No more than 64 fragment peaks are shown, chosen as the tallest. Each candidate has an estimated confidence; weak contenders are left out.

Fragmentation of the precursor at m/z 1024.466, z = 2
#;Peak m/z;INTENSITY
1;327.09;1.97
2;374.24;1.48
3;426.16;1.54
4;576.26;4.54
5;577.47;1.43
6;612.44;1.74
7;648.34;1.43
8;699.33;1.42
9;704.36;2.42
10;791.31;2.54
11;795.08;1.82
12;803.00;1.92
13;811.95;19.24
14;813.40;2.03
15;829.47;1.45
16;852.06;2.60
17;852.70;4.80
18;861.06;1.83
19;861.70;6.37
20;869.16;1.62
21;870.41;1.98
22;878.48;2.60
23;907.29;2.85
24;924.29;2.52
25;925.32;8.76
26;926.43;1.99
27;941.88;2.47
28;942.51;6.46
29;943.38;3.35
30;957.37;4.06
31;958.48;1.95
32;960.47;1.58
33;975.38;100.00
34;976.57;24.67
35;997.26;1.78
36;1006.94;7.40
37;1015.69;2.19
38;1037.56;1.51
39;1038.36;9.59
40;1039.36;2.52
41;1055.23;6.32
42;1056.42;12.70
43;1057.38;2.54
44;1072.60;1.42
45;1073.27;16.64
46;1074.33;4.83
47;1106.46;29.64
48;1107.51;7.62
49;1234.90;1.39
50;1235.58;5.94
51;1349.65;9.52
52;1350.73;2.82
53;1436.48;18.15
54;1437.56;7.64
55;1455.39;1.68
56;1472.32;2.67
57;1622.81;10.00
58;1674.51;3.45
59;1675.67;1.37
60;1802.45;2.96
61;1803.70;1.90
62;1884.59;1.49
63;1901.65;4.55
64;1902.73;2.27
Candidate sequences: {"YYVWSNEMPSSQSDGAVK": "99%"}
Modifications: none
Cleavages seen: 13 of 17
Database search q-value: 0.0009
Taxon: Lactiplantibacillus plantarum
Measured neutral mass: 2046.917 Da
Residues the ladder does not order: Y1-V3, S13-D14, G15-A16
Peak labels:
- y4, 374.24
- y6, 576.26
- y7, 704.36
- y8, 791.31
- y15(2+), 811.95
- b6, 813.40
- y9, 878.48
- b7-H2O, 924.29
- b7-NH3, 925.32
- b7-NH3 isotope, 926.43
- b7, 942.51
- b7 isotope, 943.38
- y10-H2O, 957.37
- y10, 975.38
- y10 isotope, 976.57
- b8-H2O, 1055.23
- b8-NH3, 1056.42
- b8-NH3 isotope, 1057.38
- b8, 1073.27
- b8 isotope, 1074.33
- y11, 1106.46
- y11 isotope, 1107.51
- y12, 1235.58
- y13, 1349.65
- y13 isotope, 1350.73
- y14, 1436.48
- y14 isotope, 1437.56
- b12, 1472.32
- y15, 1622.81
- b14, 1674.51
- b14 isotope, 1675.67
- b16, 1802.45
- b17, 1901.65
- b17 isotope, 1902.73

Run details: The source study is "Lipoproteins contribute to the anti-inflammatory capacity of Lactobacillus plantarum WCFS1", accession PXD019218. This one is from Lactiplantibacillus plantarum WCFS1. Culture supernatant proteins TCA-precipitated, SDS-PAGE, five gel slices per sample, in-gel trypsin digestion, C18 cleanup, nanoLC (EASY-nLC) on LTQ Orbitrap XL, label-free quantitation. Recorded for this sample: strain: WCFS1; material: culture supernatant proteins; medium: chemically defined medium; extract: TCA precipitation, SDS-PAGE gel slices; genotype: lgt deletion mutant; fraction: gel slice 5. Peptides were produced with trypsin as the protease. The method of fragmentation was CID. Fragments were measured at unit resolution, so match them within 0.5 m/z.